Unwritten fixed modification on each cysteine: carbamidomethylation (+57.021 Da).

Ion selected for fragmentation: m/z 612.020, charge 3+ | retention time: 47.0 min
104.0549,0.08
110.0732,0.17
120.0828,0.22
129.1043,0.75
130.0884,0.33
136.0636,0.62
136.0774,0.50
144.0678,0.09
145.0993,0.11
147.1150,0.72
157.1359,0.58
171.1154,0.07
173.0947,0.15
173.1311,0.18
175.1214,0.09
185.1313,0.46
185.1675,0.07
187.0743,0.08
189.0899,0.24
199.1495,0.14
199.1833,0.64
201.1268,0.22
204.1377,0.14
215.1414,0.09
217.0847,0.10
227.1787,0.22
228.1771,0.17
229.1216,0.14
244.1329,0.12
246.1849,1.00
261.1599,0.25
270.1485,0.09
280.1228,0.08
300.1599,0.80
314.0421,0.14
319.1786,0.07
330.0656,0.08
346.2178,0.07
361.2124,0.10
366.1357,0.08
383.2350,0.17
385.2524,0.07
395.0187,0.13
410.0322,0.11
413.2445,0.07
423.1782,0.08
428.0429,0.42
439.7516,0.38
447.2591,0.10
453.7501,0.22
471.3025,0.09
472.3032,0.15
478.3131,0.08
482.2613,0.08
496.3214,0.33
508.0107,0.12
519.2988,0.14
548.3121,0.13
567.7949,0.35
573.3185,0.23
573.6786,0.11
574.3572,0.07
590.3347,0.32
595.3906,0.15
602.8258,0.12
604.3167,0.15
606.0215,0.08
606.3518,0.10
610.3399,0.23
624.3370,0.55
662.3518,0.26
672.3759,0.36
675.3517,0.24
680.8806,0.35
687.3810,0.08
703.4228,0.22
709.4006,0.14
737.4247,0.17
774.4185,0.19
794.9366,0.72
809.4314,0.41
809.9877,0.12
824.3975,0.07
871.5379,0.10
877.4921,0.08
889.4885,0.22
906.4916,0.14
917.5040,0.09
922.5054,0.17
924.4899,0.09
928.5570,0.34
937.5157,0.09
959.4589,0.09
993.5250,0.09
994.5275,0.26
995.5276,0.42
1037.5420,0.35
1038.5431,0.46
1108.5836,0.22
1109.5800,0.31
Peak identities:
y(1) +K: 147.1150
y(2) +V: 246.1849
y(3) +D: 361.2124
y(9): 871.5379
y(10) +G: 928.5570
y(17)+++: 573.6786
b(2) +DT: 217.0847
b(6): 672.3759
b(8) +PH: 906.4916
b(8)++: 453.7501
b(9)++ +G: 482.2613
b(12)++ +GGG: 567.7949
b(13)++ +I: 624.3370
b(14)++ +I: 680.8806
b(15)++ +L: 737.4247
b(16)++ +D: 794.9366
y(1)-H2O: 129.1043
y(1)-NH3: 130.0884
a(2): 189.0899
parent-H2O+++: 606.0215
Imm-H: 110.0732
parent-H2O+++ isotope: 606.3518
Top hit: DTSLRVPHGGGGIILDVK
Certainty: 0.99
Chemical formula: C80H136N24O25
Calculated monoisotopic mass: 1833.0108 Da
Bonds covered: 11 of 17
Precursor neutral mass: 1833.038 Da
Looks chimeric with: IADLFNTSVNK (2+, m/z 611.33): b(2) 185.1313, y(2) 261.1599, b(3) 300.1599, b(4) 413.2445, y(5) 548.3121, y(6) 662.3518, y(7) 809.4314, y(9) 1037.5420, y(10) 1108.5836

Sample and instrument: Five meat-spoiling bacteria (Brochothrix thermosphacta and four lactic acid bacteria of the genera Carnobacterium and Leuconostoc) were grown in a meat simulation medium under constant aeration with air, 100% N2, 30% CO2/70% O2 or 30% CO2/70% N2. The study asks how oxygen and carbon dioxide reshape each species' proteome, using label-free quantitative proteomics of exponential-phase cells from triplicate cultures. enzyme=trypsin. Mass spectrometer Q Exactive HF-X, fragmentation HCD.